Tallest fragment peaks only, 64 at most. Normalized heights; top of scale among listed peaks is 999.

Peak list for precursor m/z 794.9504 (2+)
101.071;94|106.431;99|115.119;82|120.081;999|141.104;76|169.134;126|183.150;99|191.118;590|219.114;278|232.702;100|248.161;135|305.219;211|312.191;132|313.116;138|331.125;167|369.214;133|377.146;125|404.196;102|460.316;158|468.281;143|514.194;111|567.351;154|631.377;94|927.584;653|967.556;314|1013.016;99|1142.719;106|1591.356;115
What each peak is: 120.081 Imm-F; 191.118 a2; 219.114 b2; 248.161 y2; 312.191 internal TLP; 313.116 internal NDT-H2O; 331.125 internal NDT; 369.214 internal PLTG; 377.146 internal FND; 460.316 y4; 468.281 internal PLTGV; 567.351 internal PLTGVV; 927.584 y9
Hits: {"AFNDTLPLTGVVLTK": 0.90}
Modifications: none
Theoretical neutral mass: 1587.8872 Da
Precursor mass error: -0.6 ppm
Explained intensity: 68%
Bonds covered: 4 of 14
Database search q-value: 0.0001
Protein match: Signal recognition particle protein (ffh, Q0K6Q5)
Protein positions: 243-257
Organism: Cupriavidus necator
Neutral mass: 1587.886 Da
Stretches of unproven order: A1-F2, N3-L6, P7-V11, V12-L13, T14-K15

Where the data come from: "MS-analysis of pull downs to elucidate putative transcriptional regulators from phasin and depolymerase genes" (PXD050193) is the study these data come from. Source species: Cupriavidus necator H16. Experimental condition: strain: Re2058/pCB113 (derived from H16); material: promoter pull-down eluate from crude protein extract; medium: mineral salts medium with canola oil and urea; treatment: promoter DNA pull-down. Peptides were generated by digestion with trypsin. Measurements were performed with Q Exactive HF as the instrument. Fragment m/z values are singly charged equivalents where a charge could be assigned, and as recorded otherwise.